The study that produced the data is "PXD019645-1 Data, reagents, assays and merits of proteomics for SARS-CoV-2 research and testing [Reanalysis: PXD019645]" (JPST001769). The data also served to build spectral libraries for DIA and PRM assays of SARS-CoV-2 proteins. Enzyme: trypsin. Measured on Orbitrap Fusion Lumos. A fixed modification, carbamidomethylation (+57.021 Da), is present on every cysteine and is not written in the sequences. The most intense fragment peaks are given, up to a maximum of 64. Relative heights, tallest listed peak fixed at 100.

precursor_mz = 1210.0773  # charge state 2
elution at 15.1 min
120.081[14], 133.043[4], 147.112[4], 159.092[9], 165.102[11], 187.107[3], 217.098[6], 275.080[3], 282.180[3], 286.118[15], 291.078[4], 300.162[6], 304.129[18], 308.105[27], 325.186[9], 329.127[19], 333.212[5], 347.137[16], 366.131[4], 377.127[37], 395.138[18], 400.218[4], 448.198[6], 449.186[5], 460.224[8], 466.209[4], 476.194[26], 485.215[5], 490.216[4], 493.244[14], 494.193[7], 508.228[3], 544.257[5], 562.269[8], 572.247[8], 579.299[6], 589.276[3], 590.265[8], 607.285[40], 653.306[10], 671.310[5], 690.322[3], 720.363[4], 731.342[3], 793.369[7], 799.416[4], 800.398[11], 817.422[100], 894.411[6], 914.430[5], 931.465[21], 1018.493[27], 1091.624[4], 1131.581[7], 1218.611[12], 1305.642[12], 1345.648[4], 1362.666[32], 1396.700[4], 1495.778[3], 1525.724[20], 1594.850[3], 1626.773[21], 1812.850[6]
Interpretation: FCSVLWTYGSSLSNPLNCSVK (confident)
Calculated monoisotopic mass: 2418.1348 Da; Share of listed intensity explained: 79%; Bonds covered: 17 of 20; Stretches of unproven order: F1-C2, V4-L5, S19-V20
Marked peaks: y7 at 817.422 | b5 at 607.285 | b3-H2O at 377.127 | y13 at 1362.666 | b2 at 308.105 | y9 at 1018.493 | b4-H2O at 476.194 | y8 at 931.465 | y15 at 1626.773 | y14 at 1525.724 | int. CSV-H2O at 329.127 | b3 at 395.138 | int. CSV at 347.137 | y4 at 493.244 | immonium F at 120.081 | y11 at 1218.611 | y12 at 1305.642 | y7-NH3 at 800.398 | int. NPL at 325.186 | immonium W at 159.092 | int. PLNCS at 572.247 | int. CSVL at 460.224 | y5-NH3 at 590.265 | y10 at 1131.581 | b6 at 793.369 | b16 at 1812.850 | b7 at 894.411 | y3 at 333.212 | y8-NH3 at 914.430 | int. PLNC at 485.215 | y6 at 720.363 | y7-H2O at 799.416 | y13-NH3 at 1345.648 | immonium C(cam) at 133.043 | y1 at 147.112 | b5-H2O at 589.276 | int. SV at 187.107 | int. NC at 275.080